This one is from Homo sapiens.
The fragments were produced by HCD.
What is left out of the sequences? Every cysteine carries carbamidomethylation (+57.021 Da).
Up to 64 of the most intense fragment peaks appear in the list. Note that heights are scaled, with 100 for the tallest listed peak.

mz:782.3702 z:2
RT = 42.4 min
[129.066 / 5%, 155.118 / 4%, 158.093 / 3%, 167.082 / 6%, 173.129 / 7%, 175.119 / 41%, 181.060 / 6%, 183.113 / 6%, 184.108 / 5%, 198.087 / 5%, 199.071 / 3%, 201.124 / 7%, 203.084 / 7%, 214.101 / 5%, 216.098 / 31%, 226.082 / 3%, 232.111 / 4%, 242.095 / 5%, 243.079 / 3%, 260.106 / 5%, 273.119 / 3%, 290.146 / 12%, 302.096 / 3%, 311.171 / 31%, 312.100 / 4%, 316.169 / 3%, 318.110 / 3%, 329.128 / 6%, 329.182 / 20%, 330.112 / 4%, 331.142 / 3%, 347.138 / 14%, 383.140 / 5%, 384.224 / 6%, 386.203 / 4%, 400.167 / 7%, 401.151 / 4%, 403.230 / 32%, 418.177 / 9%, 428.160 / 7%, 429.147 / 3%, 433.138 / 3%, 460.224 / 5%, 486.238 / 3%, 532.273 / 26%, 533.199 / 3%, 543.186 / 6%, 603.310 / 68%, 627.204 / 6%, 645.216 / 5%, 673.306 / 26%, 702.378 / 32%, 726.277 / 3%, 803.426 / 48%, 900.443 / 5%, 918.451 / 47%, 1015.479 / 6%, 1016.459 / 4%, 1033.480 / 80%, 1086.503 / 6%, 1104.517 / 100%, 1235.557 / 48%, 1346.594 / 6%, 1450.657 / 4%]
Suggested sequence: ISQMADDTVAELDR
Assignment confidence: firm, 99%
Modified residues: none
Calculated monoisotopic mass: 1562.7246 Da
Mass error: +0.8 ppm
Stretches of unproven order: none
Marked peaks:
[129.066 / 5% unknown, 155.118 / 4% unknown, 158.093 / 3% y1-NH3, 167.082 / 6% unknown, 173.129 / 7% a2, 175.119 / 41% y1, 181.060 / 6% unknown, 183.113 / 6% b2-H2O, 184.108 / 5% unknown, 198.087 / 5% internal SQ-H2O, 199.071 / 3% unknown, 201.124 / 7% b2, 203.084 / 7% internal MA, 214.101 / 5% unknown, 216.098 / 31% internal SQ, 226.082 / 3% unknown, 232.111 / 4% internal QM-CO, 242.095 / 5% unknown, 243.079 / 3% unknown, 260.106 / 5% internal QM, 273.119 / 3% y2-NH3, 290.146 / 12% y2, 302.096 / 3% internal ADD, 311.171 / 31% b3-H2O, 312.100 / 4% unknown, 316.169 / 3% unknown, 318.110 / 3% internal MAD, 329.128 / 6% internal SQM-H2O, 329.182 / 20% b3, 330.112 / 4% unknown, 331.142 / 3% internal QMA, 347.138 / 14% internal SQM, 383.140 / 5% unknown, 384.224 / 6% unknown, 386.203 / 4% y3-NH3, 400.167 / 7% unknown, 401.151 / 4% unknown, 403.230 / 32% y3, 418.177 / 9% internal SQMA, 428.160 / 7% unknown, 429.147 / 3% unknown, 433.138 / 3% internal MADD, 460.224 / 5% b4, 486.238 / 3% unknown, 532.273 / 26% y4, 533.199 / 3% unknown, 543.186 / 6% unknown, 603.310 / 68% y5, 627.204 / 6% unknown, 645.216 / 5% unknown, 673.306 / 26% y12-H2O++, 702.378 / 32% y6, 726.277 / 3% unknown, 803.426 / 48% y7, 900.443 / 5% y8-H2O, 918.451 / 47% y8, 1015.479 / 6% y9-H2O, 1016.459 / 4% y9-NH3, 1033.480 / 80% y9, 1086.503 / 6% y10-H2O, 1104.517 / 100% y10, 1235.557 / 48% y11, 1346.594 / 6% y12-NH3, 1450.657 / 4% y13]